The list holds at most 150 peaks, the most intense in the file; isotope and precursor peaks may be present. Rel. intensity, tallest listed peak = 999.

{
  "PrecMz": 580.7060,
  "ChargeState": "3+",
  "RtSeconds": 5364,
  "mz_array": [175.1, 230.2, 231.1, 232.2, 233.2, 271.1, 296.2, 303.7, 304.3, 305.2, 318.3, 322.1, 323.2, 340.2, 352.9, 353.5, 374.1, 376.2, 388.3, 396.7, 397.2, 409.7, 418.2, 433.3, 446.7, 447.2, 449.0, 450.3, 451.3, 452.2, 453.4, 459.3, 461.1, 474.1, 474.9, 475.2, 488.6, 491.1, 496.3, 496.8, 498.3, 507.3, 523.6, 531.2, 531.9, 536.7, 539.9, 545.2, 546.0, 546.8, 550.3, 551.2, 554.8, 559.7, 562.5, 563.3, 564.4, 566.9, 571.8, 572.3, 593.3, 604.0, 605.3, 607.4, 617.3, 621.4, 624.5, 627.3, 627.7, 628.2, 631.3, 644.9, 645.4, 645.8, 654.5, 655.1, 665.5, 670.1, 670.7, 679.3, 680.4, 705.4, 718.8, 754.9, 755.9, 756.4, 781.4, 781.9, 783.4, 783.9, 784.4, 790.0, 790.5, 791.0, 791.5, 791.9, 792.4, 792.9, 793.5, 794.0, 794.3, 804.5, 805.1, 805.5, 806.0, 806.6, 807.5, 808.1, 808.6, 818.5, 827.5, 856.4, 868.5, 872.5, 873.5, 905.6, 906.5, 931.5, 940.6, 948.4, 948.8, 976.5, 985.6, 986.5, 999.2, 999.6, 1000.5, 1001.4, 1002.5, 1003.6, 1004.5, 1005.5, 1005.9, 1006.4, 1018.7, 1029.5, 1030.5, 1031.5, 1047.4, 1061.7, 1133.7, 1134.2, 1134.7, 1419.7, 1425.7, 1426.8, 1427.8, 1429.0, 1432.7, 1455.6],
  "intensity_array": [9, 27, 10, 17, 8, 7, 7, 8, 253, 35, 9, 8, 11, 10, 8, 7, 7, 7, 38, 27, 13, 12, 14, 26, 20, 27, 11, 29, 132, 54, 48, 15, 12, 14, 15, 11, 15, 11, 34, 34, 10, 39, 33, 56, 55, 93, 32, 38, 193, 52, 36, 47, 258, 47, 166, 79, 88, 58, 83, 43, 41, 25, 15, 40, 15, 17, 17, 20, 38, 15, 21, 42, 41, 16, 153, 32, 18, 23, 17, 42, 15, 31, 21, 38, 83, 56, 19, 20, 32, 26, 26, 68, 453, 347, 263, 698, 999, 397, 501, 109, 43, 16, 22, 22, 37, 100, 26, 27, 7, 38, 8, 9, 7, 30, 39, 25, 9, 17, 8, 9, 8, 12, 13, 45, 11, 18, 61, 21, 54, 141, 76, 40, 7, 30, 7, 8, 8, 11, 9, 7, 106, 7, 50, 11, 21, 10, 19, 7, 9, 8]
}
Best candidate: (tmtpro)-FVQILLDRK(tmtpro)
Estimated confidence: very high, 99%
Chemical formula: C69[13C]14H140N16[15N]4O19
Mass error: +0.4 ppm
Intensity explained: 21%
Protein: asparagine synthase (glutamine-hydrolyzing) (KY5_0589c, A0A291Q285)
Order not fixed by the main ion series: L6-D7
Labelled peaks: y1+ at 451.3, y2+ at 607.4, y2++ at 304.3, y8++ at 644.9, b2+ at 551.2, b3+ at 679.3, b4+ at 792.4, b4++ at 396.7, b5+ at 905.6, b7+ at 1133.7, y1-H2O+ at 433.3, y3-NH3+ at 705.4, b3+ M+1 at 680.4, b5+ M+1 at 906.5

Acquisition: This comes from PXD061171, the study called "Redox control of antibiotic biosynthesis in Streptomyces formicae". This sample is of Streptomyces formicae origin. The sample: material: whole-cell biomass; medium: SFM agar; time: 5 days growth. Protease used: trypsin. Instrument and fragmentation method: Orbitrap Eclipse, CID. Fragments were measured at unit resolution, so match them within 0.5 m/z.